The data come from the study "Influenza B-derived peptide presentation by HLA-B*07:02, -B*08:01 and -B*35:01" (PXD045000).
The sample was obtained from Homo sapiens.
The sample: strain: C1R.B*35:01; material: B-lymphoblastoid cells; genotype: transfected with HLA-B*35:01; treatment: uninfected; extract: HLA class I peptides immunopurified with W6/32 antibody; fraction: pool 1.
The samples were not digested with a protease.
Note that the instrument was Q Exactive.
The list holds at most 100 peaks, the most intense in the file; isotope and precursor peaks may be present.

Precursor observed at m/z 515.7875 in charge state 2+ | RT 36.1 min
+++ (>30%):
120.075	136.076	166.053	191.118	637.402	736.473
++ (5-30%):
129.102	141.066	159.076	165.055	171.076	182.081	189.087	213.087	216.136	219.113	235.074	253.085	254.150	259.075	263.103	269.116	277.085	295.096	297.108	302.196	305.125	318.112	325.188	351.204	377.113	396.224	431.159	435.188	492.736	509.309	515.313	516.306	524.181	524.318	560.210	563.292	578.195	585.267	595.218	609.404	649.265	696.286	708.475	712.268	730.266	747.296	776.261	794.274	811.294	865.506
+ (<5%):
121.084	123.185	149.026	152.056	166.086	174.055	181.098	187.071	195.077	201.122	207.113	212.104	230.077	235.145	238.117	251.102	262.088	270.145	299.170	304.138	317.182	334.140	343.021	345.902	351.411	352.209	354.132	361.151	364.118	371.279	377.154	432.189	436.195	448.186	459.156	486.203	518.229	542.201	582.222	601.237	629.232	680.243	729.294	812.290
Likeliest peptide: KPNIAIVEM(ox)
Match confidence: 95%
Could also be: n/a
Calculated monoisotopic mass: 1029.5529 Da
Precursor mass error: +7.3 ppm
Cleavages seen: 4 of 8
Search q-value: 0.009
Protein match: Protein TALPID3 (KIAA0586, Q9BVV6)
Protein positions: 778-786
Taxon: Homo sapiens
Assignments:
  166.053 y1
  254.150 b5-NH3++
  277.085 y2-H2O
  295.096 y2
  299.170 internal-NIA
  325.188 internal-PNI
  396.224 internal-PNIA
  509.309 internal-PNIAI
  524.318 b5
  609.404 a6
  637.402 b6
  708.475 a7
  736.473 b7
  865.506 b8